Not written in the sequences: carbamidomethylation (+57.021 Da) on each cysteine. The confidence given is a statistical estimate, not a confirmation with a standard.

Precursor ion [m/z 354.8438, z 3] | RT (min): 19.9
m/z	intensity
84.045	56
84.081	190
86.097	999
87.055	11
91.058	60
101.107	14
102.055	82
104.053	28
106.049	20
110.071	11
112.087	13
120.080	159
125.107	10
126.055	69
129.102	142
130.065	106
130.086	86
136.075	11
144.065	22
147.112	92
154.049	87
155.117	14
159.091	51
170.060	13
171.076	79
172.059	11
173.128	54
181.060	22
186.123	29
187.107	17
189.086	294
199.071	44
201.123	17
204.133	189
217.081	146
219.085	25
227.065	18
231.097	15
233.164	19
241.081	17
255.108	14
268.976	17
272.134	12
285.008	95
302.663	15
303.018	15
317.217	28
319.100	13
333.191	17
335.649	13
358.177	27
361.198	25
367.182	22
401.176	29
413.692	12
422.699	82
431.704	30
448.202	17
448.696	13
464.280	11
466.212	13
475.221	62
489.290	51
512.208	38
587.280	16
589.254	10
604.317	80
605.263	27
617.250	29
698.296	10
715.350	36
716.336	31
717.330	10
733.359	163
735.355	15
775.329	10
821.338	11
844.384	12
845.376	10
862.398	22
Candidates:
1. LSEEDRWK, probability 99%
Calculated mass: 1061.5142 Da
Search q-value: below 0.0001
Precursor neutral mass: 1061.510 Da
Residues the ladder does not order: none
Explained peaks: 86.097 Imm-L/I, 189.086 SE-CO internal, 84.081 Imm-K-NH3, 733.359 y(5)+, 217.081 SE internal, 129.102 y(1)-H2O+, 147.112 y(1)+, 130.086 y(1)-NH3+, 102.055 Imm-E, 422.699 y(6)-H2O++, 604.317 y(4)+, 475.221 y(7)++, 84.045 Imm-E-H2O, 173.128 a(2)+, 489.290 y(3)+, 159.091 Imm-W, 199.071 SE-H2O internal, 715.350 y(5)-H2O+, 716.336 y(5)-NH3+, 431.704 y(6)++, 401.176 EDR internal, 358.177 y(5)-H2O++, 367.182 y(5)++, 862.398 y(6)+, 333.191 y(2)+, 201.123 b(2)+, 302.663 y(4)++, 101.107 Imm-K, 112.087 Imm-R-NH3, 466.212 y(7)-H2O++, 272.134 DR internal, 844.384 y(6)-H2O+, 845.376 y(6)-NH3+

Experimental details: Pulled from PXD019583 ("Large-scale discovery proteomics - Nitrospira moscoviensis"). The biological source of the sample is Nitrospira moscoviensis. Sample conditions: run type: fraction series; strain: M-1; genome: NZ_CP011801.1; material: cells; medium: NOB mineral salts medium with nitrite; setting: membrane bioreactor, steady state; extract: soluble protein fraction, high pH reversed-phase fractionated; fraction: high pH fraction 8. The digest was prepared with trypsin. Measurements were performed with Q Exactive as the instrument.